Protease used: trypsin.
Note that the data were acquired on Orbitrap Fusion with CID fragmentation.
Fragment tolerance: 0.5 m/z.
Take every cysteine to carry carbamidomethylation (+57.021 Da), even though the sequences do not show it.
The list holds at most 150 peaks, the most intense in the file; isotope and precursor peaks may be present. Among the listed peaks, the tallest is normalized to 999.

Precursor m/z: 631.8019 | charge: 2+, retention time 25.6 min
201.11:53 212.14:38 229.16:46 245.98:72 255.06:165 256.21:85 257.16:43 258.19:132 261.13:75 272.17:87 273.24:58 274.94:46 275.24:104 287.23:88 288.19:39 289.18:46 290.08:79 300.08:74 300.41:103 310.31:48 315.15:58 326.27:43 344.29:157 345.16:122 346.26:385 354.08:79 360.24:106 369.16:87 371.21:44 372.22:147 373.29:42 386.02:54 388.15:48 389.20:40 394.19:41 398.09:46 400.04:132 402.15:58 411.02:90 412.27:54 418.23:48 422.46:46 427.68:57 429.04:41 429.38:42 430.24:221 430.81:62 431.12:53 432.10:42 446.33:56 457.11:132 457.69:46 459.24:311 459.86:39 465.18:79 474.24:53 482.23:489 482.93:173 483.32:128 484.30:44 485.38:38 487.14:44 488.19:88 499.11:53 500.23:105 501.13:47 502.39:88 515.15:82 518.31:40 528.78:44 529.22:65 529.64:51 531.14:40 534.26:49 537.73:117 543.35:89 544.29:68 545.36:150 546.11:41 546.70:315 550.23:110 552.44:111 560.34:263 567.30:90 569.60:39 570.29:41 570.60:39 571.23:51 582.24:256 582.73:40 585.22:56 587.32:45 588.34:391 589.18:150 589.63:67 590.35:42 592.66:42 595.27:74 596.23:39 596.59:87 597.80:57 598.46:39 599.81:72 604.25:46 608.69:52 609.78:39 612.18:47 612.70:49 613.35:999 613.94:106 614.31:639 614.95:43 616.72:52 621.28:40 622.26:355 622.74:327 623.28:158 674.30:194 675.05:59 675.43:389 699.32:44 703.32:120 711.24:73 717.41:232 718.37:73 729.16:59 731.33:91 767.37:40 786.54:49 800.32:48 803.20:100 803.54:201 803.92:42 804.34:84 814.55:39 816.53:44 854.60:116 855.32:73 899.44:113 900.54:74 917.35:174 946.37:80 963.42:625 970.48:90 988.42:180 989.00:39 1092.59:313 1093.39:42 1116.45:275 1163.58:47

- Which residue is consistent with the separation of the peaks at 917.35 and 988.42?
  A gap of 71.07 fits alanine (A), residue mass 71.04.

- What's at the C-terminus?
  Lysine, i.e. K.

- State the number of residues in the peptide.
  Its length is 11 residues.

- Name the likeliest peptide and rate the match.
  VAECQDTLAQK
Est. probability: 99%

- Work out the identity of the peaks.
  m/z 258.19: y2-NH3
m/z 272.17: a3
m/z 275.24: y2
m/z 300.08: b3
m/z 346.26: y3
m/z 459.24: y4
m/z 482.23: y8++
m/z 543.35: y5-NH3
m/z 546.70: y9++
m/z 560.34: y5
m/z 570.29: b5-H2O
m/z 571.23: b5-NH3
m/z 582.24: y10++
m/z 588.34: b5
m/z 589.18: b5 iso1
m/z 622.74: p-H2O++
m/z 675.43: y6
m/z 703.32: b6
m/z 803.54: y7
m/z 899.44: b8-H2O
m/z 900.54: b8-H2O iso1
m/z 917.35: b8
m/z 963.42: y8
m/z 970.48: b9-H2O
m/z 988.42: b9
m/z 1092.59: y9
m/z 1093.39: y9 iso1
m/z 1116.45: b10
m/z 1163.58: y10

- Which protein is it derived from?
  Cilia- and flagella-associated protein 43 (AB1Y20_017796, A0AB34JPR3), residues 1281 to 1291.

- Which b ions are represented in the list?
  b3, b5, b6, b8, b9 and b10.

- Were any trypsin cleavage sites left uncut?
  Count: 0.

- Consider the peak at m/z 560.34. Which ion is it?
  The signal at m/z 560.34 is annotated y5: the last 5 residues (TLAQK), charge 1+.